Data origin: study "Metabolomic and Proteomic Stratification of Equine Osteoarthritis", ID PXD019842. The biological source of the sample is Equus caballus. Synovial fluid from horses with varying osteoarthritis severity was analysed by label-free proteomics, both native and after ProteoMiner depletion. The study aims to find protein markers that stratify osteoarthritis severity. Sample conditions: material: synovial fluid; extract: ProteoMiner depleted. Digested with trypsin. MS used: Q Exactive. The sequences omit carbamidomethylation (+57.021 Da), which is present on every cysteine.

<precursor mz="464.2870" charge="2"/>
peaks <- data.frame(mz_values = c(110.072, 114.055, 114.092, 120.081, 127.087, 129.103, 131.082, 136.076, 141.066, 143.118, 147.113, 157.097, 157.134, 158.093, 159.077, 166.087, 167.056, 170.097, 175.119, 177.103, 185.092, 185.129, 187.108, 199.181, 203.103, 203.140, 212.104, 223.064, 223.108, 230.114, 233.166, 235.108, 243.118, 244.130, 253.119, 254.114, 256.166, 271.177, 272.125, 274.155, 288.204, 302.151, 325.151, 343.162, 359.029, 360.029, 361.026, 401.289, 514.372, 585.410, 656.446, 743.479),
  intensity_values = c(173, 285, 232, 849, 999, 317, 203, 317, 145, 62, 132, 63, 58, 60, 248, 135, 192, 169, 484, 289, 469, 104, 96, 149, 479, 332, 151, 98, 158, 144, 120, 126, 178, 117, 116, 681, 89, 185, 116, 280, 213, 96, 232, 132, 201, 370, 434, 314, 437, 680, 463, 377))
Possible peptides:
#1 (+42.01)-AASAALLLR	50%
#2 (+42.01)-AASAALILR	50%
Leucine and isoleucine cannot be told apart here.
Measured neutral mass: 926.559 Da
Matched peaks for the first candidate:
b1	114.055
a2	157.097
y1-NH3	158.093
y1	175.119
b2	185.092
internal ASA-H2O	212.104
internal ASA	230.114
a3	244.130
b3-H2O	254.114
internal AAL	256.166
y2-NH3	271.177
b3	272.125
y2	288.204
b4-H2O	325.151
b4	343.162
y3	401.289
y4	514.372
y5	585.410
y6	656.446
y7	743.479